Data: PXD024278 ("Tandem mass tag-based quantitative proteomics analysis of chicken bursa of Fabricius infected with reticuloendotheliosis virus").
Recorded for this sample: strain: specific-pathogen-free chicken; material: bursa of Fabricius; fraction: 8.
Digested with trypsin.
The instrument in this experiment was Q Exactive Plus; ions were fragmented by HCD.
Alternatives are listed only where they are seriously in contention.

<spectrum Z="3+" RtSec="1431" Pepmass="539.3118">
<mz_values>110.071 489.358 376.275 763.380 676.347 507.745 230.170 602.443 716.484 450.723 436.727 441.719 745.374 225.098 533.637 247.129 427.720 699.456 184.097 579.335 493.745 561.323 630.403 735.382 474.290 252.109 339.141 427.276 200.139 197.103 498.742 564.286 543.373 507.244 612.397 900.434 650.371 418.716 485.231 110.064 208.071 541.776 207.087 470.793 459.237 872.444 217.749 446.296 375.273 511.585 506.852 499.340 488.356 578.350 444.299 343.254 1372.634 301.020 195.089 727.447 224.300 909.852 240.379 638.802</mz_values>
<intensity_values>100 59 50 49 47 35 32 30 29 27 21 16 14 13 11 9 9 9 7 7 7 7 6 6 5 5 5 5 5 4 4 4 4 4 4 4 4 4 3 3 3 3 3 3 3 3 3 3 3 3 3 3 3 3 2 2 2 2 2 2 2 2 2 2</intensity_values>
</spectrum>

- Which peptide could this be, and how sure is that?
  (tmt)-PFSN(deam)SHNLLK(tmt)
Confidence: near certain, 99%

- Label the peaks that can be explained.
  376.275 is y1; 489.358 is y2; 602.443 is y3; 716.484 is y4; 427.276 is y5++; 470.793 is y6++; 474.290 is b2; 561.323 is b3; 676.347 is b4; 763.380 is b5; 900.434 is b6; 450.723 is b6++; 507.745 is b7++; 564.286 is b8++; 699.456 is y4-NH3; 745.374 is b5-H2O; 441.719 is b6-H2O++; 498.742 is b7-H2O++; 446.296 is a2; 735.382 is a5; 872.444 is a6; 533.637 is p-NH3+++; 197.103 is internal SH-CO; 207.087 is internal SH-H2O; 225.098 is internal SH; 252.109 is internal HN; 339.141 is internal SHN; 110.071 is imm. H; 230.170 is whole tag

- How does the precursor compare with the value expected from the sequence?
  The calculated m/z equals 539.3118; accordingly, the error equals 0.0 ppm.